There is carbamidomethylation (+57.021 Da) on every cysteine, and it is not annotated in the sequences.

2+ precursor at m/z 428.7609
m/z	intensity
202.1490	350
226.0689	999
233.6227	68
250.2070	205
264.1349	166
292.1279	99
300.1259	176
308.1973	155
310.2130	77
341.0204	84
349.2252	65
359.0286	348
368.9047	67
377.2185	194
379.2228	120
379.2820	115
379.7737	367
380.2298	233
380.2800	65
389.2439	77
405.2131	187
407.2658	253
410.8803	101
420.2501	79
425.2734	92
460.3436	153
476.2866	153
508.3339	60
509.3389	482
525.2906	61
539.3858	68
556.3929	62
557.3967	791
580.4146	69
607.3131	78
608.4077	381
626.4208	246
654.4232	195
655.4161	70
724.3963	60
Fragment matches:
y2	250.2070
y4	460.3436
y5	557.3967
y6	724.3963
b2	300.1259
b5	607.3131
y6-H3PO4	626.4208
b2-H3PO4	202.1490
b5-H3PO4	509.3389
b6-H3PO4	608.4077
p-H3PO4++	379.7737
p-NH3++	420.2501
int. PPL	308.1973
int. PLV	310.2130
int. PPLV	407.2658
Match: K[+4.0251]S[+79.9663]PPLVK[+4.0251]
Estimated confidence: almost certain, 99%
Modified residues: a SILAC label on K1, phosphorylation on S2 and a SILAC label on K7; Molecular formula: C36H58[2H]8N9O12P; Calculated mass: 855.5071 Da; Precursor mass error: +0.2 ppm; Bond coverage: 4 of 6; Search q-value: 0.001; Protein match: C-myc promoter-binding protein (DENND4A, Q7Z401); Protein positions: 1239-1245; Species: Homo sapiens; Precursor neutral mass: 855.507 Da

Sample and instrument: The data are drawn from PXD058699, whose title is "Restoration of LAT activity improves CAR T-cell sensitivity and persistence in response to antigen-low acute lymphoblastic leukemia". In terms of species, the sample is from Homo sapiens. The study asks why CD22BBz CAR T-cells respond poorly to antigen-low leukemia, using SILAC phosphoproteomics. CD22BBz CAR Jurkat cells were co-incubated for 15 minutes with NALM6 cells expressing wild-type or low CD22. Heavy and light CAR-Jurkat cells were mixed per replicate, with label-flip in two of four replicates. enzyme=trypsin. The instrument was Q Exactive HF-X, and the fragmentation method was HCD.